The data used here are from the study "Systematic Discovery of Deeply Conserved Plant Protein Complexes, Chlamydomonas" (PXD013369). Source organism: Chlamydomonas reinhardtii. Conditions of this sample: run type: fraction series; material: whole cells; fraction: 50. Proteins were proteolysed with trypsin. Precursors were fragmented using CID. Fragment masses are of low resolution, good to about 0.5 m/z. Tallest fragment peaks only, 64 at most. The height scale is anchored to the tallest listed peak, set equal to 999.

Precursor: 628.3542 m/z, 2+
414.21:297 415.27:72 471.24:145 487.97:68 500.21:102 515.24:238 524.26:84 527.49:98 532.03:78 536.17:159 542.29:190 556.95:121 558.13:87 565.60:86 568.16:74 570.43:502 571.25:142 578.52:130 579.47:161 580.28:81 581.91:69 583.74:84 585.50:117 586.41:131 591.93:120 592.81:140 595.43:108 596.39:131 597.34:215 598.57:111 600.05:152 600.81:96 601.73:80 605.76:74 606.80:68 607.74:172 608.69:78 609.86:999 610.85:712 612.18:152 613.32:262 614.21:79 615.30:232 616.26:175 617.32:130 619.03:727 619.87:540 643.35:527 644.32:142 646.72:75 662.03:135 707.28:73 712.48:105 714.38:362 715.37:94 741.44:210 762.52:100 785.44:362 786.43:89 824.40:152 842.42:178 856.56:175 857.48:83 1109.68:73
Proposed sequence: IASQAAAGATPAVK
Probability correct: 99%
PTMs: none
Precursor mass error: +0.5 ppm
Explained intensity: 40%
Bonds covered: 8 of 13
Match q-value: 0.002
Ion assignments: 414.21 [y4], 415.27 [y4 13C], 471.24 [b5], 515.24 [y5], 524.26 [b6-H2O], 542.29 [b6], 586.41 [y6], 613.32 [b7], 614.21 [b7 13C], 619.03 [parent-H2O^2+], 643.35 [y7], 644.32 [y7 13C], 714.38 [y8], 715.37 [y8 13C], 741.44 [b9], 785.44 [y9], 786.43 [y9 13C], 824.40 [b10-H2O], 842.42 [b10], 856.56 [y10], 857.48 [y10 13C], 1109.68 [b13]